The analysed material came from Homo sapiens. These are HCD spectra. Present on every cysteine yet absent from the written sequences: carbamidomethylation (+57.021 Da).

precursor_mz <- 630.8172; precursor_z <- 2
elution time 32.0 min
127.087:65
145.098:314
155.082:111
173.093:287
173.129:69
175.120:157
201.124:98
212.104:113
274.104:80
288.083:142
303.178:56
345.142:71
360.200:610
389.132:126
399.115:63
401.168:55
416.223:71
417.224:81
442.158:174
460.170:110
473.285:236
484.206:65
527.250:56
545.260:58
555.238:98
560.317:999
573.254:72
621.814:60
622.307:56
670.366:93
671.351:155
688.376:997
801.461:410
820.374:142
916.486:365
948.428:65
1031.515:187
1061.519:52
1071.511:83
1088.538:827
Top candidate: ATGDDLQSLGQR
Reliability: high
Modifications: none
Monoisotopic mass: 1259.6106 Da
Precursor mass error: +7.3 ppm
Share of listed intensity explained: 92%
Backbone bonds with an ion: 10 of 11
Protein's organism: Homo sapiens
Neutral mass: 1259.620 Da
Order not shown by the fragments: A1-T2
Fragment annotation:
- 560.317: y5
- 688.376: y6
- 1088.538: y10
- 360.200: y3
- 801.461: y7
- 916.486: y8
- 145.098: a2
- 173.093: b2
- 473.285: y4
- 1031.515: y9
- 442.158: b5-H2O
- 175.120: y1
- 671.351: y6-NH3
- 288.083: internal GDD
- 389.132: internal TGDD
- 212.104: b3-H2O
- 155.082: b2-H2O
- 460.170: b5
- 201.124: internal SL
- 555.238: b6-H2O
- 670.366: y6-H2O
- 1071.511: y10-NH3
- 274.104: internal TGD
- 573.254: b6
- 345.142: b4
- 173.129: internal SL-CO
- 621.814: prec-H2O++
- 545.260: a6
- 622.307: prec-NH3++
- 303.178: y2
- 401.168: internal GDDL